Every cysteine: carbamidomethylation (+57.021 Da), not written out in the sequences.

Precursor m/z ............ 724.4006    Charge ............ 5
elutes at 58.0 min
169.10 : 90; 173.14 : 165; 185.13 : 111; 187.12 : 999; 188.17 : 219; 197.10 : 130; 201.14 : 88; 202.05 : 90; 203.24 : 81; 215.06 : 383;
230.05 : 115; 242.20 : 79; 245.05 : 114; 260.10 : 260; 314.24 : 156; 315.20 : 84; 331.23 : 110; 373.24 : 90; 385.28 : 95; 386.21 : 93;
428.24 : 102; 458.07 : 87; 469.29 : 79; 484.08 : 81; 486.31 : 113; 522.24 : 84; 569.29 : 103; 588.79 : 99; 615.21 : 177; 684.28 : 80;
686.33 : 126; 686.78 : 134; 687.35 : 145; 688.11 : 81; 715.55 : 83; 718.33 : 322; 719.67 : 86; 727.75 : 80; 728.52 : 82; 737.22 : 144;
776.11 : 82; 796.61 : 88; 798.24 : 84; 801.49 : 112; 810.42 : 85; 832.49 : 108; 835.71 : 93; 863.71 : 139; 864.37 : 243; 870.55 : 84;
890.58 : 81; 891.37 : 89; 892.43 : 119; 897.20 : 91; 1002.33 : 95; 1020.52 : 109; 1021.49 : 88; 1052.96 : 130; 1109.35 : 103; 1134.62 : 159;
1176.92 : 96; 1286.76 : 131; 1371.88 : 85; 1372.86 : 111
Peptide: TITGNSAAVITPFKLTTEATQTPVSNKKPVFDLK - fairly high
Calculated monoisotopic mass: 3616.9716 Da
Mass error: -1.4 ppm
Share of listed intensity explained: 36%
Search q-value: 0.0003
Source protein: Nucleolar and spindle-associated protein 1 (NUSAP1, Q9BXS6)
Position in protein: 328-361
Neutral mass: 3616.967 Da
Order taken from the database: T1-I2, T3-G4, N5-K14, T17-T22, P23-K28, P29-V30, F31-D32, L33-K34
Assigned peaks: 187.12 is a_2; 197.10 is b_2-H2O; 215.06 is b_2; 242.20 is y_2-H2O; 260.10 is y_2; 373.24 is b_4; 469.29 is b_5-H2O; 522.24 is y_4; 686.33 is y_12++; 718.33 is y_6; 798.24 is b_9-NH3; 1002.33 is y_18++; 1052.96 is y_19++; 1109.35 is y_20++; 1371.88 is y_12

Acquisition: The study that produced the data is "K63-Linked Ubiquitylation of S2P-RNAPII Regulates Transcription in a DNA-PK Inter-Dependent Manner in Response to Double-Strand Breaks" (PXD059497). In terms of species, the sample is from Homo sapiens. Sample details: strain: U2OS; material: cell lysate immunoprecipitate; treatment: neocarzinostatin; time: 2 h; antibody: S2P-RNAPII; extract: immunoprecipitation, on-bead digestion. The protease here was trypsin. Spectra were recorded on Orbitrap Fusion Lumos using HCD fragmentation. The fragment scans are low resolution (about ±0.5 m/z).